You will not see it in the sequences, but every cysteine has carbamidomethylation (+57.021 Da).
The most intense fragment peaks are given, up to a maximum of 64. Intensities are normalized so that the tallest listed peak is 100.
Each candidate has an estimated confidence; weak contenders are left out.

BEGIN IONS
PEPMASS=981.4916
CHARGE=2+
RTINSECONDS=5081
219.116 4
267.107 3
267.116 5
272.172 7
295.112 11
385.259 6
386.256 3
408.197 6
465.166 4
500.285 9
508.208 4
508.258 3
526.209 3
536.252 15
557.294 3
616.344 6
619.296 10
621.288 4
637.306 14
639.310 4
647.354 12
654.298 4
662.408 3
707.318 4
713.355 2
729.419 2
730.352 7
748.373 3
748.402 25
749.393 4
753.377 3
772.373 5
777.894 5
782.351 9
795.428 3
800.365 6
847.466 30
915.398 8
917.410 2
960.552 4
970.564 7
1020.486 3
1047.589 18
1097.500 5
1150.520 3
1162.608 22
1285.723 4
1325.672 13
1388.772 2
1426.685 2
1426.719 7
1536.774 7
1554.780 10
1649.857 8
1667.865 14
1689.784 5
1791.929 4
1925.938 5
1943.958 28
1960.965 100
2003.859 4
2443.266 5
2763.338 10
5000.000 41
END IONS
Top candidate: YMIQTYDSIVTFDIPR - very strong
Modifications: none
Elemental formula: C90H136N20O27S
Monoisotopic mass: 1960.9605 Da
Bond coverage: 13 of 15
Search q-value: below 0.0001
Measured neutral mass: 1960.969 Da
Annotation:
a2: 267.116
y2: 272.172
b2: 295.112
y3: 385.259
b3: 408.197
y4: 500.285
internal QTYD: 508.208
a4: 508.258
b4: 536.252
b5-H2O: 619.296
b5: 637.306
y5: 647.354
y6: 748.402
a6: 772.373
y13++: 777.894
b6-H2O: 782.351
b6: 800.365
y7: 847.466
b7: 915.398
y8: 960.552
y9: 1047.589
b9-H2O: 1097.500
y10: 1162.608
y11: 1325.672
y12: 1426.719
y13-H2O: 1536.774
y13: 1554.780
y14-H2O: 1649.857
y14: 1667.865

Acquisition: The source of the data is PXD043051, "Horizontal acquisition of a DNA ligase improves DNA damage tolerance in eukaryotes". Taxonomy: Adineta vaga. Recorded for this sample: material: whole animal soluble protein extract. The peptides come from proteins digested with trypsin. Run on timsTOF Pro.